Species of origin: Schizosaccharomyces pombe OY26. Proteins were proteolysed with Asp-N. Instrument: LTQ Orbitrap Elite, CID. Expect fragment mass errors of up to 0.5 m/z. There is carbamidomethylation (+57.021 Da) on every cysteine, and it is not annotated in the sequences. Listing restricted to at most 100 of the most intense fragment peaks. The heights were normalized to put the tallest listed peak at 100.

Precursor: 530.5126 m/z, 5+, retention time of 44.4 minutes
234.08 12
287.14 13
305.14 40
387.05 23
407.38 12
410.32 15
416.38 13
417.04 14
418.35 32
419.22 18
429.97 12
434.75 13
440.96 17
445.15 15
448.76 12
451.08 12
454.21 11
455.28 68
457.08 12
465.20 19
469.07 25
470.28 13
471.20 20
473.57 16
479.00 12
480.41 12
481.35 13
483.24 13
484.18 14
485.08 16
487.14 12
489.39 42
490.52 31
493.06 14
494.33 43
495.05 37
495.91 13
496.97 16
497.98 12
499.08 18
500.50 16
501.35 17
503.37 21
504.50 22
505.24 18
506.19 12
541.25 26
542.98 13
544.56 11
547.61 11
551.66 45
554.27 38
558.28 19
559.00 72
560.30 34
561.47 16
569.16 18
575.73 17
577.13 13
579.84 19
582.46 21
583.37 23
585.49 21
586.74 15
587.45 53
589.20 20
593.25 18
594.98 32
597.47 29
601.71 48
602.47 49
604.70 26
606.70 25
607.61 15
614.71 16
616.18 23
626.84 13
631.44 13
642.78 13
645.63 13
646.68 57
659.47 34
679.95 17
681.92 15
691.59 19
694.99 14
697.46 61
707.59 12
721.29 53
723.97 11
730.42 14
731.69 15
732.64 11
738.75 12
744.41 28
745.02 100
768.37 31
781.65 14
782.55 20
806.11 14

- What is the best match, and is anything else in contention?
  DQVLSRRLHGKAAEKKTGLAAIASK - 0.99

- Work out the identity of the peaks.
  234.08 = y2 +SK | 305.14 = y3 +A | 418.35 = y4 +I | 489.39 = y5 +A | 560.30 = y6 +A | 730.42 = y8 +GL | 679.95 = y14++ | 781.65 = b14++ | 561.47 = y6 iso1

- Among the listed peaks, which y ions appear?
  y2, y3, y4, y5, y6, y8 and y14.

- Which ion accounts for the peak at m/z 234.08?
  That's y2 at m/z 234.08, in other words the last 2 residues (SK), charge 1+.

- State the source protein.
  Sterol 24-C-methyltransferase erg6 (erg6, O14321), residues 12 to 36.